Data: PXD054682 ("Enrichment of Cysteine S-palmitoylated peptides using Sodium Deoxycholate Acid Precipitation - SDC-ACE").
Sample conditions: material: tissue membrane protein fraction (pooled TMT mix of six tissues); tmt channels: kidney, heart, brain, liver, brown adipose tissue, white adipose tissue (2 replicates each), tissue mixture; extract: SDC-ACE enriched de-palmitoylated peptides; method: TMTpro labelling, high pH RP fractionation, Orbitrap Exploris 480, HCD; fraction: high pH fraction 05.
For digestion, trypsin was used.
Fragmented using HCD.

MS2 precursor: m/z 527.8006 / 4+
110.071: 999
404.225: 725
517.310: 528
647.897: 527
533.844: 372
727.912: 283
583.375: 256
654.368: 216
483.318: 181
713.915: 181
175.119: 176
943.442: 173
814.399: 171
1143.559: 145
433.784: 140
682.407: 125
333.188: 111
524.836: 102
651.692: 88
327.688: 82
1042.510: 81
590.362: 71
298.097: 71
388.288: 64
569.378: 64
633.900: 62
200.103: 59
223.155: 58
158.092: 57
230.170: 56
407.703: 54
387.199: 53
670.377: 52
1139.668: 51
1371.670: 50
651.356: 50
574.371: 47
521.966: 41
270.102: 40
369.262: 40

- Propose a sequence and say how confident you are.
  [TMTpro]-K[TMTpro]EVTVEC[Carbamidomethyl]HIAGTR
Est. probability: 99%
Alternatives: -

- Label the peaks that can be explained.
  * 110.071 = H immonium
* 404.225 = y4
* 517.310 = y5
* 647.897 = b6^2
* 533.844 = b4^2
* 727.912 = b7^2
* 583.375 = b5^2
* 654.368 = y6
* 483.318 = b3^2
* 175.119 = y1
* 943.442 = y8
* 814.399 = y7
* 1143.559 = y10
* 433.784 = b2^2
* 333.188 = y3
* 524.836 = b4-18^2
* 327.688 = y6^2
* 1042.510 = y9
* 298.097 = int. C[Carbamidomethyl]H
* 158.092 = y1-17
* 407.703 = y7^2
* 387.199 = y4-17
* 1371.670 = y12
* 574.371 = b5-18^2
* 270.102 = int. C[Carbamidomethyl]H-28
* 369.262 = b1^2

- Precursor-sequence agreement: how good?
  With a calculated m/z of 527.7999, the error comes to +1.3 ppm.

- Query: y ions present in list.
  y1, y3, y4, y5, y6, y7, y8, y9, y10 and y12.

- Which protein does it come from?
  Sodium/potassium-transporting ATPase subunit beta-3 (Atp1b3, P97370, Mus musculus), residues 243 to 255.